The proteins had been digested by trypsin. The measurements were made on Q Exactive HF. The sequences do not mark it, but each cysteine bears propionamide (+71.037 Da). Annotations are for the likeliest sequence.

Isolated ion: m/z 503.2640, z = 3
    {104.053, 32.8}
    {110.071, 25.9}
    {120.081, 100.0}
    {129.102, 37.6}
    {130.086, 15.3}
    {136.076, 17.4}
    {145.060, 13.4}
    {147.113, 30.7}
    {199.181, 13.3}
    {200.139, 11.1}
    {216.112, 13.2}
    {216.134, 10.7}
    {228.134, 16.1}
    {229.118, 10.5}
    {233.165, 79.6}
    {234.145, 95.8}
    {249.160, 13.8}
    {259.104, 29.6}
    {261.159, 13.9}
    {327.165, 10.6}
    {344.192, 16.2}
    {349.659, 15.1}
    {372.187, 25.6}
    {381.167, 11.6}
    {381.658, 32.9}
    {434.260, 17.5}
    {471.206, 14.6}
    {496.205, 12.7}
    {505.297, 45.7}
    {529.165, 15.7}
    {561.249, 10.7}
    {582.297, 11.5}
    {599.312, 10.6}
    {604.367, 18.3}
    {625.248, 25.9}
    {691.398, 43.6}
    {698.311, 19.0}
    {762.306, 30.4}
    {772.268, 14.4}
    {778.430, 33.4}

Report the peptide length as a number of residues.
Number of residues: 15.

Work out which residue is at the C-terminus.
Lysine [K].

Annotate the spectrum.
147.113 -> y1, 434.260 -> y4, 505.297 -> y5, 604.367 -> y6, 691.398 -> y7, 778.430 -> y8, 145.060 -> b2, 259.104 -> b3, 372.187 -> b4, 599.312 -> b6, 129.102 -> y1-H2O, 130.086 -> y1-NH3, 344.192 -> a4, 104.053 -> immonium M

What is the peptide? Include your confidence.
SGNIINMSSVASSIK (high)